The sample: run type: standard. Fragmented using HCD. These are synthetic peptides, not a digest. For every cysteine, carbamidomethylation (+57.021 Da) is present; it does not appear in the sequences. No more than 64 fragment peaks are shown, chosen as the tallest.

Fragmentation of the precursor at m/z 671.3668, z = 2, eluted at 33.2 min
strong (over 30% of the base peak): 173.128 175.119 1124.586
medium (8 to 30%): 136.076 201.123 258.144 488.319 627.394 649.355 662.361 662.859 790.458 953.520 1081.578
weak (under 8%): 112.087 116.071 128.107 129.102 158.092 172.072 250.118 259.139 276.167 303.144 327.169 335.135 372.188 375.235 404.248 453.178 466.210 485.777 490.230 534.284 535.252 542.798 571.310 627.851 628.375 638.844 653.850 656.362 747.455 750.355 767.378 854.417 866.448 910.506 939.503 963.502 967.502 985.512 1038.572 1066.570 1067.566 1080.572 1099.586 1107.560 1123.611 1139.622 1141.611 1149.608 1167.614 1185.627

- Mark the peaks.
  175.119 is y1 +R | 276.167 is y2 +T | 375.235 is y3 +V | 488.319 is y4 +L | 404.248 is y6++ +YR | 485.777 is y7++ +Y | 542.798 is y8++ +N | 1141.611 is y9 +G | 571.310 is y9++ | 627.851 is y10++ +I | 201.123 is b2 +SI | 258.144 is b3 +G | 372.188 is b4 +N | 535.252 is b5 +Y | 854.417 is b7 +YR | 967.502 is b8 +L | 1066.570 is b9 +V | 1167.614 is b10 +T | 158.092 is y1-NH3 | 259.139 is y2-NH3 | 627.394 is y5-NH3 | 790.458 is y6-NH3 | 953.520 is y7-NH3 | 1067.566 is y8-NH3 | 534.284 is y8-NH3++ | 1124.586 is y9-NH3 | 1149.608 is b10-H2O | 173.128 is a2 | 939.503 is a8 | 1038.572 is a9 | 1139.622 is a10 | 662.361 is precursor-H2O++ | 662.859 is precursor-NH3++ | 172.072 is int. GN | 335.135 is int. GNY | 112.087 is immonium R-NH3 | 136.076 is immonium Y

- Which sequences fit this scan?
  SIGNYYRLVTR
Certainty: high, 99%
Not ruled out: none in contention

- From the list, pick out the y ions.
  y1, y2, y3, y4, y6, y7, y8, y9 and y10.

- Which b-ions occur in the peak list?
  b2, b3, b4, b5, b7, b8, b9 and b10.